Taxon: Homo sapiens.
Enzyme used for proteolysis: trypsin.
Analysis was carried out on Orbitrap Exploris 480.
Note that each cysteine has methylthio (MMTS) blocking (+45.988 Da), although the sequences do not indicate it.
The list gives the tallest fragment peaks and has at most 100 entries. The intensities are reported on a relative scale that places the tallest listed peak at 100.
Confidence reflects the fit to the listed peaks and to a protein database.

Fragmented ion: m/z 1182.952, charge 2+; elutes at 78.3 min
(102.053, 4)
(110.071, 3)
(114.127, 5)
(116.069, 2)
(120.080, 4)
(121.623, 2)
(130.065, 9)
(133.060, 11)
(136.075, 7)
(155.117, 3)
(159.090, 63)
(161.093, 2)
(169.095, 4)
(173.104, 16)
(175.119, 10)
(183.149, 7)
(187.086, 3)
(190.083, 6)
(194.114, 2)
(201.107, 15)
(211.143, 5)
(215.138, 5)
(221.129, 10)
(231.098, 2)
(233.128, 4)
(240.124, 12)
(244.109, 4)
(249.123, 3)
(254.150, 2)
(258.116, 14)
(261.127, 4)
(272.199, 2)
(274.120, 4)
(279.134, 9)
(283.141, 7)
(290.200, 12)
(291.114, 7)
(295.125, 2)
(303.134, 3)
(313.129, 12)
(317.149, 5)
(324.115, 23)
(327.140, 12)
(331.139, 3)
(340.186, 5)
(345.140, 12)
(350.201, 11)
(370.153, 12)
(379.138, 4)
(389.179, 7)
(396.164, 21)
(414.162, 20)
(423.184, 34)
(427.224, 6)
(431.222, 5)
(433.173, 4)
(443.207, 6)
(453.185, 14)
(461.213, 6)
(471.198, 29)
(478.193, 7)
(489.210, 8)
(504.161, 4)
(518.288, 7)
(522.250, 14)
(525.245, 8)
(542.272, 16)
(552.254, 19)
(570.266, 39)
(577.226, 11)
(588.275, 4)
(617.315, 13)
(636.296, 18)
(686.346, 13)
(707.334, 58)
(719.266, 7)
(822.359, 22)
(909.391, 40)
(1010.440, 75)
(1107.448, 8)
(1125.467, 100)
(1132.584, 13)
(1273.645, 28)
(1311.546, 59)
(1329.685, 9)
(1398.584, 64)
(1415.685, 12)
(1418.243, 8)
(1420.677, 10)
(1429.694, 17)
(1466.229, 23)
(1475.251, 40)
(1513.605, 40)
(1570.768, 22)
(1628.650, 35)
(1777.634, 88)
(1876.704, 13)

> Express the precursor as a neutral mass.
2363.889 Da, calculated as (m/z − 1.00728) × 2.

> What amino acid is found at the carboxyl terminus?
It is arginine (R).

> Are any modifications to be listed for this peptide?
No, there is none to report.

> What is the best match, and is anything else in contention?
GSWGTVCDDSWDTSDANVVCR
Match probability: 99%

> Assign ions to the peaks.
159.090  imm(W)
175.119  y1
244.109  int. WG
274.120  int. SW
313.129  b3-H2O
324.115  y2
331.139  b3
370.153  b4-H2O
423.184  y3
461.213  a5
471.198  b5-H2O
489.210  b5
522.250  y4
570.266  b6-H2O
588.275  b6
636.296  y5
707.334  y6
719.266  b7-H2O
822.359  y7
909.391  y8
1010.440  y9
1107.448  y10-H2O
1125.467  y10
1311.546  y11
1398.584  y12
1513.605  y13
1777.634  y15
1876.704  y16

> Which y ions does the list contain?
y1, y2, y3, y4, y5, y6, y7, y8, y9, y10, y11, y12, y13, y15 and y16.

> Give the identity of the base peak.
You are looking at y10 at m/z 1125.467, which corresponds to the last 10 residues (DTSDANVVCR), charge 1+.